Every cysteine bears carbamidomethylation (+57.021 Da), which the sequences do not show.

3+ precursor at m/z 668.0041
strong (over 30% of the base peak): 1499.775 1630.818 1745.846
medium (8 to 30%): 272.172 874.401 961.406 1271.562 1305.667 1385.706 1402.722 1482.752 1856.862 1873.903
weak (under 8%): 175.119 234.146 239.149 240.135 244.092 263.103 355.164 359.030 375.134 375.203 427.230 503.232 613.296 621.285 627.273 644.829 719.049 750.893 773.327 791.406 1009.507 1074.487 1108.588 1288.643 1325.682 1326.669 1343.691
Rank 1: KQDMPPPGGFRPINYER - 99%
Modified residues: none | Elemental formula: C89H136N26O25S | Calculated monoisotopic mass: 2000.9891 Da | Precursor mass error: +0.7 ppm | Share of listed intensity explained: 76% | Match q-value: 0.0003 | Protein match: NADH dehydrogenase [ubiquinone] 1 alpha subcomplex subunit 13 (g.11480, A0A1B6GM73) | Location: 7-23 | Measured neutral mass: 2000.990 Da
Fragment ions: 1499.775 -> y13; 1630.818 -> y14; 1745.846 -> y15; 1402.722 -> y12; 1385.706 -> y12-NH3; 1873.903 -> y16; 1482.752 -> y13-NH3; 1305.667 -> y11; 1856.862 -> y16-NH3; 175.119 -> y1; 1288.643 -> y11-NH3; 791.406 -> y6; 644.829 -> y11-NH3++; 244.092 -> int. QD; 503.232 -> b4; 375.134 -> int. QDM; 239.149 -> b2-H2O; 240.135 -> b2-NH3; 355.164 -> b3-NH3
Another precursor seems to contribute: FDLSTCPEDPR [z=2] - 263.103 -> b2; 272.172 -> y2; 613.296 -> y5; 773.327 -> y6; 961.406 -> y8; 1074.487 -> y9

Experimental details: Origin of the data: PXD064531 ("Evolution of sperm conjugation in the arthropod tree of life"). Conditions of this sample: organism: Cuerna striata; material: spermatostyles (pooled from several males); extract: SDS-PAGE gel slice, in-gel tryptic digest; fraction: gel slice 3. Proteins were cut into peptides with trypsin. The mass spectrometer was Orbitrap Fusion Lumos.